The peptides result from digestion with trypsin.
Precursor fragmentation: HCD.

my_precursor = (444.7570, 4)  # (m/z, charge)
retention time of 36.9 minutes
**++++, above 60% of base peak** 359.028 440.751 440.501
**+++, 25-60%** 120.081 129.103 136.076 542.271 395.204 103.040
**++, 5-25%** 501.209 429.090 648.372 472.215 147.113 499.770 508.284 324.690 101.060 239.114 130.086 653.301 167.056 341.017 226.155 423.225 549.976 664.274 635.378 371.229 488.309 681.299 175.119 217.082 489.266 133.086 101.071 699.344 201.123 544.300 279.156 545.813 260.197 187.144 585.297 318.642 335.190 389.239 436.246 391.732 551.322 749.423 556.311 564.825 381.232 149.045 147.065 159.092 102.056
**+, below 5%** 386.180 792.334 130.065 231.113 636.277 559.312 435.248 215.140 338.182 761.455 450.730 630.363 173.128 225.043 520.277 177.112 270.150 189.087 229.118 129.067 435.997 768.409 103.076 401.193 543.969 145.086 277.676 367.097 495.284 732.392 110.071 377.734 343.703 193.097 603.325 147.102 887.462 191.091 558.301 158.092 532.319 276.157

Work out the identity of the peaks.
440.751: prec-NH3++++ 13C
440.501: prec-NH3++++
120.081: imm. F
129.103: b2++
648.372: y5
147.113: y1
499.770: b8-NH3++
508.284: b8++
324.690: y5++
130.086: y1-NH3
423.225: y3
549.976: y13+++
489.266: y8++
545.813: y9++
335.190: b5-NH3++
391.732: b6-NH3++
551.322: y4
556.311: b9-NH3++
564.825: b9++
381.232: y6++
159.092: imm. W
102.056: imm. E
435.248: b7-NH3++
761.455: y6
630.363: y5-H2O
543.969: b13+++
277.676: b4-NH3++
343.703: b5++
603.325: y10++
558.301: int KKWD
276.157: y2

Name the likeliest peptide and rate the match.
KKKWDLSELPKFEK 99%

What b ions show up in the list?
b2, b5, b8, b9 and b13.

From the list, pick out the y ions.
y1, y2, y3, y4, y5, y6, y8, y9, y10 and y13.